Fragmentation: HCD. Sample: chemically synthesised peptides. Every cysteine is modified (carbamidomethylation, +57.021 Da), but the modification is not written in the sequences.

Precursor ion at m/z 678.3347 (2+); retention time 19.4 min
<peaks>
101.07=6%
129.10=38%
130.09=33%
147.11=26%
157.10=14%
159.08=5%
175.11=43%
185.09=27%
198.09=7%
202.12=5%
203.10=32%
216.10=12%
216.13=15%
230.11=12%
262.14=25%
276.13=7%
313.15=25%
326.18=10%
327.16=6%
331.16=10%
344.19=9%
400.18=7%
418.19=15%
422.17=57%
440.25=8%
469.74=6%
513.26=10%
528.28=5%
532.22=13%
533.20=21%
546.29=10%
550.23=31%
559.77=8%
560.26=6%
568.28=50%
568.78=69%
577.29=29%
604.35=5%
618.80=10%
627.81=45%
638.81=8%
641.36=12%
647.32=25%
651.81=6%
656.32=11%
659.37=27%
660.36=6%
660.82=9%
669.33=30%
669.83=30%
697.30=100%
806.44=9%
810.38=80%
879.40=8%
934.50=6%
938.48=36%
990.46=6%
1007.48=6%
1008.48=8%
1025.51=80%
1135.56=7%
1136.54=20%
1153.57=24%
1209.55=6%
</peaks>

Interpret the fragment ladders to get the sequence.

The precursor ion (m/z 678.3347, charge 2+) has a neutral mass of 1354.655 Da.

y ladder, starting at 19.018 for water plus a proton, read from the C-terminus:
y1 147.11: +128.09 = K
y2 262.14: +115.03 = D
y3 422.17: +160.03 = C(+57.02)
y4 550.23: +128.06 = Q
y5 697.30: +147.07 = F
y6 810.38: +113.08 = L/I
y7 938.48: +128.10 = K
y8 1025.51: +87.03 = S
y9 1153.57: +128.06 = Q
What is left from the last y ion to MH+: 202.09 = a gap consistent with A + M, or T + T

b fragments, read from the N-terminus, starting with one proton (1.007):
b2 203.10: +202.09 = a gap consistent with A + M, or T + T
b3 331.16: +128.06 = Q
b4 418.19: +87.03 = S
b5 546.29: +128.10 = K
b6 659.37: +113.08 = L/I
b7 806.44: +147.07 = F
b8 934.50: +128.06 = Q
b10 1209.55: +275.05 = a gap consistent with C(+57.02) + D
Final b -> MH+ less water: 128.10 = K

The steps fix (202.09 Da)QSKLFQCDK, where a mass stands for residues that they leave open. Any L could be I.

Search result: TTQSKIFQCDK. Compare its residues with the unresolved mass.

- TT: calculated 202.095, observed 202.09
Whole peptide: calculated 1354.655 Da, measured 1354.655.

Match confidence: very strong
Fragment matches: immonium Q at 101.07; y1-H2O at 129.10; y1-NH3 at 130.09; y1 at 147.11; a2 at 175.11; b2-H2O at 185.09; int. QS-H2O at 198.09; int. TQ-CO at 202.12; b2 at 203.10; int. QS at 216.10; int. SK at 216.13; int. TQ at 230.11; y2 at 262.14; int. FQ at 276.13; b3-H2O at 313.15; int. QSK-H2O at 326.18; b3 at 331.16; int. QSK at 344.19; b4-H2O at 400.18; b4 at 418.19; y3 at 422.17; y7²⁺ at 469.74; y8²⁺ at 513.26; b5-H2O at 528.28; y4-H2O at 532.22; y4-NH3 at 533.20; b5 at 546.29; y4 at 550.23; y9-H2O²⁺ at 568.28; y9-NH3²⁺ at 568.78; y9²⁺ at 577.29; y10-H2O²⁺ at 618.80; y10²⁺ at 627.81; b6-H2O at 641.36; b6 at 659.37; precursor-H2O²⁺ at 669.33; precursor-NH3²⁺ at 669.83; y5 at 697.30; b7 at 806.44; y6 at 810.38; b8 at 934.50; y7 at 938.48; y8-NH3 at 1008.48; y8 at 1025.51; y9-H2O at 1135.56; y9-NH3 at 1136.54; y9 at 1153.57; b10 at 1209.55